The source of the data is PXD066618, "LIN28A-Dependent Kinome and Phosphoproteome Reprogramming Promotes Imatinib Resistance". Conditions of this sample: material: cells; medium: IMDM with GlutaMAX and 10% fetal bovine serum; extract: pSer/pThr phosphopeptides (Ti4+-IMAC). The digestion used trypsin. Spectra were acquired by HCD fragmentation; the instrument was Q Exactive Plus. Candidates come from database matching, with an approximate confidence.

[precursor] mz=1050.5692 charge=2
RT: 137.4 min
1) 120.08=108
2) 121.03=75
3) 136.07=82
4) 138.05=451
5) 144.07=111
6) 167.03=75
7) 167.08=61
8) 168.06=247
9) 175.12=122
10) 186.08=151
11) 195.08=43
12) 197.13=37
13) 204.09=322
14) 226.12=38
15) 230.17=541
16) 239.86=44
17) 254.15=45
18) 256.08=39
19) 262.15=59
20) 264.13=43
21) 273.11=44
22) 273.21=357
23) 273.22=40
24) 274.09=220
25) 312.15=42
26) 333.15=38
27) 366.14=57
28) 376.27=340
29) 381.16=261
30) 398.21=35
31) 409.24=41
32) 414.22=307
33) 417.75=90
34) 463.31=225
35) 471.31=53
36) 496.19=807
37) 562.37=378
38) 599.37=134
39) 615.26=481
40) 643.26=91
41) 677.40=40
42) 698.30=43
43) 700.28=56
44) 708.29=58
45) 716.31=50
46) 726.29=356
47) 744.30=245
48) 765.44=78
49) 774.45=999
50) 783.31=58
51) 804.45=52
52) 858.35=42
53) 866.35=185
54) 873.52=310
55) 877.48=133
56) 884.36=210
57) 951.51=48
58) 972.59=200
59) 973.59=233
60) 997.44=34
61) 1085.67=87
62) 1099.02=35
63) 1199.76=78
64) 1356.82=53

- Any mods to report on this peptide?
  Yes (a TMT 6/10/11-plex tag on the N-terminus, trioxidation on C1 and a TMT 6/10/11-plex tag on K15).

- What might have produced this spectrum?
  [TMT6plex]-C[Trioxidation]DFTGTLIVVPDVSK[TMT6plex]
Certainty: fairly confident, 90%
Not ruled out: none in contention

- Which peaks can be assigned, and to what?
  imm(F) 120.08
internal VP 197.13
whole tag 230.17
internal VPD 312.15
y1 376.27
b1 381.16
y2 463.31
b2 496.19
y3 562.37
a3 615.26
b3 643.26
y4 677.40
a4 716.31
b4-18 726.29
b4 744.30
y5 774.45
b5-18 783.31
y6 873.52
b6-18 884.36
y7 972.59
y7+i 973.59
b7-18 997.44
y8 1085.67
y11 1356.82